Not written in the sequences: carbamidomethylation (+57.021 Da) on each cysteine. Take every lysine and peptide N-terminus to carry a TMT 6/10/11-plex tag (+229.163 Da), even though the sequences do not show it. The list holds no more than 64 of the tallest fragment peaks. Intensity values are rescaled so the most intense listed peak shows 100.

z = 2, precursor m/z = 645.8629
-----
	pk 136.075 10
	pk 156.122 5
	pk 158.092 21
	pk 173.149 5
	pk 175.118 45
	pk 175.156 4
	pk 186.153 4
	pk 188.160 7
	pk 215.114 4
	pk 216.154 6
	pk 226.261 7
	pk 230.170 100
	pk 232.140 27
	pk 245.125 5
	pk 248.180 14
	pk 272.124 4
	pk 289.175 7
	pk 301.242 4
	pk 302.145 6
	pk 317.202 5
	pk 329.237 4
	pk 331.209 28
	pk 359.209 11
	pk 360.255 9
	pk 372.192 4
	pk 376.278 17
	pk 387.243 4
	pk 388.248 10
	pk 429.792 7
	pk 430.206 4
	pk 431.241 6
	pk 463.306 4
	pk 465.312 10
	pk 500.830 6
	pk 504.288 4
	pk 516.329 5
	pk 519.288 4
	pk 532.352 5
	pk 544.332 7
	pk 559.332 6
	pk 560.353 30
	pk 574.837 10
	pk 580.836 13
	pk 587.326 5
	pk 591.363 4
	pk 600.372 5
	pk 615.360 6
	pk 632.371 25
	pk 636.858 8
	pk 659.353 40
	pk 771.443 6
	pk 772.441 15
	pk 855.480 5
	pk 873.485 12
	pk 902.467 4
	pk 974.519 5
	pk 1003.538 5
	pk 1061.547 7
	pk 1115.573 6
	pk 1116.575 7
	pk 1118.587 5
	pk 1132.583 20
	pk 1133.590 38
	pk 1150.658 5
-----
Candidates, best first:
#1 SNLDITVGSR [0.99]
Modified residues: only the fixed ones; Error: -2.3 ppm; Intensity explained: 43%; Backbone bonds with an ion: 7 of 9; Source protein: Phosphatidylinositol 4-kinase alpha (PI4KA, P42356); Location: 1436-1445; Organism: Homo sapiens; Measured neutral mass: 1289.711 Da; Stretches of unproven order: V7-S9
Fragment ions: y1-NH3 (158.092); y1 (175.118); cleaved tag (230.170); y2-NH3 (245.125); y3-NH3 (302.145); b1 (317.202); b2 (431.241); a3 (516.329); y5 (519.288); b3 (544.332); y6 (632.371); p-H2O^2 (636.858); b4 (659.353); b5 (772.441); b6-H2O (855.480); b6 (873.485); y9 (974.519)

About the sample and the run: This sample is of Homo sapiens origin. Experimental condition: strain: SaOS-2; material: osteosarcoma cells; tmt mix: MST4 overexpression and empty vector control, three replicates each. The peptides come from proteins digested with trypsin. Acquisition: HCD on Orbitrap Fusion.